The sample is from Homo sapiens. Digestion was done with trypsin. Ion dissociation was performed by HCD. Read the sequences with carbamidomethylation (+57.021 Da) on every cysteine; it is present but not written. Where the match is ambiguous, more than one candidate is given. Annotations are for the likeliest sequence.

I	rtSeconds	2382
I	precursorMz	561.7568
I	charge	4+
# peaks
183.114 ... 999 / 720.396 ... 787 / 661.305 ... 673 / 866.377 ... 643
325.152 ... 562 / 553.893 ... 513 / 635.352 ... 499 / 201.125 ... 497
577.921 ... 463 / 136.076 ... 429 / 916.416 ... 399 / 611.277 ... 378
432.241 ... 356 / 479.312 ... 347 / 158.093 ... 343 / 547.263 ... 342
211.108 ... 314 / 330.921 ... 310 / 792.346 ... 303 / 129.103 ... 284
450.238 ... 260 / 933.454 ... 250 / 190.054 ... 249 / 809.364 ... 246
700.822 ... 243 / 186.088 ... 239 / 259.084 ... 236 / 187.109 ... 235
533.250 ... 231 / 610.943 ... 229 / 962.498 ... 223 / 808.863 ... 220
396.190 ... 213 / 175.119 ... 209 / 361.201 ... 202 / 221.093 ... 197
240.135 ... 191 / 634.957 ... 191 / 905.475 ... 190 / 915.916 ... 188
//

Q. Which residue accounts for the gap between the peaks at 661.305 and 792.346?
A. Here the gap is 131.041, a match for methionine (M) with its residue mass of 131.040.

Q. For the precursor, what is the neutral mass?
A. 2242.998 Da; that is (m/z − 1.00728) times 4.

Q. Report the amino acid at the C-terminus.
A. Arginine (R)

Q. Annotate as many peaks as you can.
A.
mz,ion
175.119,y1
361.201,y2
432.241,y3
547.263,y4
661.305,y5
792.346,y6
700.822,y11^2
808.863,y13^2
866.377,y14^2
577.921,y14^3
915.916,y15^2
610.943,y15^3
158.093,y1-NH3
211.108,b2-H2O
325.152,b3-H2O
396.190,b4-H2O
611.277,b6-NH3
201.125,a2
186.088,internal-NA
809.364,y13^2 iso1
916.416,y15^2 iso1

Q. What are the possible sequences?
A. EVNAVDSEHEKN(+0.98)VMNDAWR (prob. 99%)